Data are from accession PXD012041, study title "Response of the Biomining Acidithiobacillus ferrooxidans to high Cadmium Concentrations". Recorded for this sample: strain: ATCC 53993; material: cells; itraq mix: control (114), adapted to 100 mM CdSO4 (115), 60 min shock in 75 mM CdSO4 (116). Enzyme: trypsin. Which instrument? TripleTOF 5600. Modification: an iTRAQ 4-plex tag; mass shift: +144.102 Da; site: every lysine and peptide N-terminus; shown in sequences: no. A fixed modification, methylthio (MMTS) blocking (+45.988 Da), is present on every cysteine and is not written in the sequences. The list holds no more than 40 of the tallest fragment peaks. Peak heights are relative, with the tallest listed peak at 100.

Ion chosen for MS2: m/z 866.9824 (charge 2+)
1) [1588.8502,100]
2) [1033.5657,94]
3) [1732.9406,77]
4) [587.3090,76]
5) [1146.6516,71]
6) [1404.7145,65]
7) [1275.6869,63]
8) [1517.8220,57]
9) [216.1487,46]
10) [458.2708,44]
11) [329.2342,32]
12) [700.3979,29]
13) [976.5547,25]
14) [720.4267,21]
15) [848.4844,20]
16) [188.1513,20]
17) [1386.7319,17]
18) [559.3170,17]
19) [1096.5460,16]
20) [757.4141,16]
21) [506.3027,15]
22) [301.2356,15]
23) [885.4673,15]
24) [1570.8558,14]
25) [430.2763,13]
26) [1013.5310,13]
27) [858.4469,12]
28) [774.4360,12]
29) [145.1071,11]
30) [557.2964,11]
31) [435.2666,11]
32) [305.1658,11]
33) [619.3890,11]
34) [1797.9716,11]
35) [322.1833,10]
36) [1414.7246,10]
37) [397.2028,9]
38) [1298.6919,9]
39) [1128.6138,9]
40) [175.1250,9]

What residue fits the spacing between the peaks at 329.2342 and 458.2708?
Measured gap 129.0366 versus residue mass 129.0426: a match to glutamate (E).

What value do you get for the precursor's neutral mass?
With 1.00728 as the proton mass, (m/z − 1.00728) × 2 = 1731.950 Da.

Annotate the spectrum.
322.18 y2 | 435.27 y3 | 506.30 y4 | 619.39 y5 | 720.43 y6 | 848.48 y7 | 976.55 y8 | 1033.57 y9 | 1146.65 y10 | 1275.69 y11 | 1404.71 y12 | 1517.82 y13 | 216.15 b1 | 329.23 b2 | 458.27 b3 | 587.31 b4 | 700.40 b5 | 757.41 b6 | 885.47 b7 | 1013.53 b8 | 1298.69 b11 | 305.17 y2-17 | 1386.73 y12-18 | 1096.55 b9-18 | 188.15 a1 | 301.24 a2 | 430.28 a3 | 559.32 a4 | 145.11 whole tag

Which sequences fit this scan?
AIEELGQQTLAIFR (confident, 99%)

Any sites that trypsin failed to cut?
It has none.

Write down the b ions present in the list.
b1, b2, b3, b4, b5, b6, b7, b8 and b11.

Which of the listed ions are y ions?
y2, y3, y4, y5, y6, y7, y8, y9, y10, y11, y12 and y13.